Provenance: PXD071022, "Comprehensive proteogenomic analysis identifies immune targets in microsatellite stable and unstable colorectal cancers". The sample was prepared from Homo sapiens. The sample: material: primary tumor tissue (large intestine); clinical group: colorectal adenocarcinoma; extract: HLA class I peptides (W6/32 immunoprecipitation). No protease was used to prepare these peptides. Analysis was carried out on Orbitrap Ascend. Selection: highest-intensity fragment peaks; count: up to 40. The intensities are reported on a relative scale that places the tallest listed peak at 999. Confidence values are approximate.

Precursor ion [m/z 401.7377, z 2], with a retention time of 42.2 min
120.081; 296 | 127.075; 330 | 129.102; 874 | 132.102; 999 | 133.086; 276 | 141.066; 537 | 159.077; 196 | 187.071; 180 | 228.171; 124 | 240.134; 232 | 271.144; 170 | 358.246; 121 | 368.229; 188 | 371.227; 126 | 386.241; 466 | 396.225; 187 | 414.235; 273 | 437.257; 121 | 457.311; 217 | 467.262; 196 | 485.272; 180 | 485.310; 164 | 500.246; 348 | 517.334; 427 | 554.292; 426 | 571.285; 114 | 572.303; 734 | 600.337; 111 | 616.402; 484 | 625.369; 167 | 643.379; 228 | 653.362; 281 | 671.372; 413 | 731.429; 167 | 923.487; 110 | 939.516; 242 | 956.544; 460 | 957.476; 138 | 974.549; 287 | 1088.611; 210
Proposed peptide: ADVKASVL (99%)
Modified residues: none
Elemental formula: C35H63N9O12
Precursor error: +1.5 ppm
Matched intensity: 52%
Protein's organism: Homo sapiens
Residues the ladder does not order: none
Peak labels:
132.102 → y1
517.334 → y5
616.402 → y6
731.429 → y7
187.071 → b2
414.235 → b4
485.272 → b5
572.303 → b6
671.372 → b7
371.227 → y4-H2O
396.225 → b4-H2O
467.262 → b5-H2O
554.292 → b6-H2O
653.362 → b7-H2O
159.077 → a2
386.241 → a4
643.379 → a7
228.171 → int. VK